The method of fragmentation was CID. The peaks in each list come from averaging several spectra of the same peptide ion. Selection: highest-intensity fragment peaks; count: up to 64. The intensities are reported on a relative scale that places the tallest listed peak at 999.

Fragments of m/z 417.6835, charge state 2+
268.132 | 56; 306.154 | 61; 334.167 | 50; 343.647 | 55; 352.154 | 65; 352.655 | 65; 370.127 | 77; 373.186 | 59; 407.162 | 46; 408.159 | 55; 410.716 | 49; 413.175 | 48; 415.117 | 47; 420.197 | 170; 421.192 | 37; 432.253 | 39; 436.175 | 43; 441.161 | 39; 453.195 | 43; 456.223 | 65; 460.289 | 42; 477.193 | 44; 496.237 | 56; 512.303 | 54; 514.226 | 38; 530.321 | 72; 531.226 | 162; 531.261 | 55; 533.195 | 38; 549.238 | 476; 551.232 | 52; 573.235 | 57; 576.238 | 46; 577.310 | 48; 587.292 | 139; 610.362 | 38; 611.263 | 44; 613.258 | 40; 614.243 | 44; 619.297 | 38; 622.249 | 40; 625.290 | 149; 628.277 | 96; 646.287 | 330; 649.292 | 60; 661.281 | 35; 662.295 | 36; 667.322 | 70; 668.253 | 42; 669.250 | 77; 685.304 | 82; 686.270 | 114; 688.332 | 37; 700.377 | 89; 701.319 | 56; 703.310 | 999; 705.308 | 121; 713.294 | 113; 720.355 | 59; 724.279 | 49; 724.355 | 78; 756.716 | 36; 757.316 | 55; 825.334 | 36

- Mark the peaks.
  y2 at 306.15; y6-NH3++ at 343.65; y6++ at 352.15; y3 at 420.20; y3 M+1 at 421.19; y4-H2O at 531.23; y4 at 549.24; y5-H2O at 628.28; y5 at 646.29; y6-H2O at 685.30; y6-NH3 at 686.27; y6 at 703.31

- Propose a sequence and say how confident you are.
  MGPENMR, probability 0.99

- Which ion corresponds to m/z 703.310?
  The identity of the m/z 703.310 peak is y6: the last 6 residues (GPENMR), charge 1+.